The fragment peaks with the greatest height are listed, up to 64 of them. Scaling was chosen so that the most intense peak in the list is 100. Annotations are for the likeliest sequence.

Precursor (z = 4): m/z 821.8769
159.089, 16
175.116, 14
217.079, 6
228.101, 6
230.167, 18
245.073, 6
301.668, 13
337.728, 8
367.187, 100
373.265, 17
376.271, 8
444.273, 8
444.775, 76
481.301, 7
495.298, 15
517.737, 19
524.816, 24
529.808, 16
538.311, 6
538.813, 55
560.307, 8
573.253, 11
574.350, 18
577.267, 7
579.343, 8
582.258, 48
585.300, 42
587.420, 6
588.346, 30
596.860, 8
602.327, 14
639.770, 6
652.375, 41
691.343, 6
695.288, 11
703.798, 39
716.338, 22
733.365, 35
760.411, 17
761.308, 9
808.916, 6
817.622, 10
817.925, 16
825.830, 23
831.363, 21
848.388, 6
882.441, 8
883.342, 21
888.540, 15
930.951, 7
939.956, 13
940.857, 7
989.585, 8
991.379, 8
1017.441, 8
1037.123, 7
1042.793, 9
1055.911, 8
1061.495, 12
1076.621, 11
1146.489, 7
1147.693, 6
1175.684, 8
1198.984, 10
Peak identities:
m/z 175.116: y1 +R
m/z 602.327: y5
m/z 301.668: y5^2
m/z 733.365: y6 +M
m/z 367.187: y6^2
m/z 848.388: y7 +D
m/z 517.737: y8^2 +W
m/z 582.258: y9^2 +E
m/z 639.770: y10^2 +D
m/z 703.798: y11^2 +Q
m/z 761.308: y12^2 +D
m/z 825.830: y13^2 +E
m/z 883.342: y14^2 +D
m/z 940.857: y15^2 +D
m/z 991.379: y16^2 +T
m/z 1198.984: y20^2
m/z 587.420: b1 +[TMT6plex]-K[TMT6plex]
m/z 337.728: b2^2 +S
m/z 888.540: b4 +VD
m/z 444.775: b4^2
m/z 989.585: b5 +T
m/z 495.298: b5^2
m/z 1076.621: b6 +S
m/z 538.813: b6^2
m/z 1175.684: b7 +V
m/z 588.346: b7^2
m/z 652.375: b8^2 +Q
m/z 760.411: b10^2 +TD
m/z 817.925: b11^2 +D
m/z 882.441: b12^2 +E
m/z 939.956: b13^2 +D
m/z 1061.495: b15^2 +QD
m/z 585.300: y5-NH3
m/z 716.338: y6-NH3
m/z 831.363: y7-NH3
m/z 1017.441: y8-NH3
m/z 1146.489: y9-NH3
m/z 573.253: y9-H2O^2
m/z 695.288: y11-NH3^2
m/z 529.808: b6-H2O^2
m/z 579.343: b7-H2O^2
m/z 808.916: b11-H2O^2
m/z 930.951: b13-H2O^2
m/z 1147.693: a7
m/z 817.622: precursor-NH3^4
m/z 217.079: DT internal
m/z 245.073: DE internal
m/z 159.089: imm. W
m/z 230.167: intact tag
Best candidate: [TMT6plex]-K[TMT6plex]SVDTSVQTDDEDQDEWDMPSRSR (prob. 0.99)
Molecular formula: C129[13C]8H216N36[15N]2O53S; Error: -15.8 ppm; Bonds covered: 19 of 23; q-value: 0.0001; From protein: Protein piccolo (Pclo, Q9QYX7); Protein positions: 3395-3418; Species: Mus musculus

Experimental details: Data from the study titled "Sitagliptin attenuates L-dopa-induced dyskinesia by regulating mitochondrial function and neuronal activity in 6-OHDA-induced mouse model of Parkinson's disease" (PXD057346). The sample was obtained from Mus musculus. Recorded for this sample: run type: fraction series; material: striatum; mixed conditions: vehicle + L-dopa and sitagliptin + L-dopa; fraction: fraction 01. Proteins were subjected to digestion with trypsin. Run on Orbitrap Exploris 240, fragmented with HCD.